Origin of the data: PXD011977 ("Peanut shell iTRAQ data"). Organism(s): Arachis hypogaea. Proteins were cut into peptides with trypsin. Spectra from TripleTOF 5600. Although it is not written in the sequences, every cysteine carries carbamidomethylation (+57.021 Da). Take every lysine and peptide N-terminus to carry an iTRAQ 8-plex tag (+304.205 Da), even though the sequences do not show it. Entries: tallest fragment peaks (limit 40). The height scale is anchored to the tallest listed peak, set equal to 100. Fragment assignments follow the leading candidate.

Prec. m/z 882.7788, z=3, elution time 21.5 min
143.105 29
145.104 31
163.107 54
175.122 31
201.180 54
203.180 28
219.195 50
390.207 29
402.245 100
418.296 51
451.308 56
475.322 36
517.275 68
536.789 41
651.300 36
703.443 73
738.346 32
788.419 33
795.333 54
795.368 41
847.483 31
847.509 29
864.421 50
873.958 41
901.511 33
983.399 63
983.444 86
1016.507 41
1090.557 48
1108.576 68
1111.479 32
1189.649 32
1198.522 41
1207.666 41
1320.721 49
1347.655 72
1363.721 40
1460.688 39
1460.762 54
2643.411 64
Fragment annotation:
| m/z | ion |
|---|---|
| 175.122 | y1 |
| 390.207 | y3 |
| 651.300 | y6 |
| 738.346 | y7 |
| 795.368 | y8 |
| 1111.479 | y11 |
| 1198.522 | y12 |
| 475.322 | b2 |
| 847.483 | b6 |
| 1108.576 | b9 |
| 1207.666 | b10 |
| 1320.721 | b11 |
| 1090.557 | b9-H2O |
| 1189.649 | b10-H2O |
Candidate: GLLDGSSSSVLQSQGMGSSSSSQR, probability 0.99
PTMs: only the fixed ones
Molecular formula: C98[13C]7H180N33[15N]O43S
Source protein: HTH La-type RNA-binding domain-containing protein (Ahy_Scaffold1g107152, A0A444WUQ2)
Residues: 121-144
Species: Arachis hypogaea
Neutral mass: 2645.315 Da
Residues the ladder does not order: G1-L2, L3-S6, Q14-M16, S22-Q23